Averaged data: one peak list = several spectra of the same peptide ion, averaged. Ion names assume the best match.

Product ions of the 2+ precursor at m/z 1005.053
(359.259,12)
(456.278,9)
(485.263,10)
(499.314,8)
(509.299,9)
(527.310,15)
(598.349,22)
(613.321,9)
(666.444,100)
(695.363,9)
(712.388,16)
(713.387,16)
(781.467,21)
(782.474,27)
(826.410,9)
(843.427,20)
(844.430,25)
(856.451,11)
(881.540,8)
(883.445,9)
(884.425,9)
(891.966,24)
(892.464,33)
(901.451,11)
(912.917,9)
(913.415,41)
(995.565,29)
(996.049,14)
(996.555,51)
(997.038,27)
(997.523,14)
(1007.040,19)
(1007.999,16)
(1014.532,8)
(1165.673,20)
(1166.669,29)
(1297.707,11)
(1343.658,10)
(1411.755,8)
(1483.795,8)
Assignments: 359.259 = y3 +LVK, 666.444 = y6 +PPI, 781.467 = y7 +D, 995.565 = y9 +DV, 1165.673 = y11 +GI, 1411.755 = y13 +N[Deamidated]M, 856.451 = y17^2+, 891.966 = y18^2+ +A, 456.278 = b5, 527.310 = b6 +A, 598.349 = b7 +A, 713.387 = b8 +N[Deamidated], 844.430 = b9 +M, 901.451 = b10 +G, 1014.532 = b11 +I, 1343.658 = b14 +DVD, 509.299 = b6-18, 695.363 = b8-18, 826.410 = b9-18, 883.445 = b10-18, 884.425 = b10-17, 997.523 = b11-17, 499.314 = a6, 996.049 = prec-18^2+, 996.555 = prec-17^2+, 892.464 = y18^2+ M+1
Proposed sequence: IIAGTAAN[Deamidated]MGIDVDPPILVK (confidence 99%)
Bonds covered: 12 of 19

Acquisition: The sample analysed here came from Zea mays. Frag. method: CID.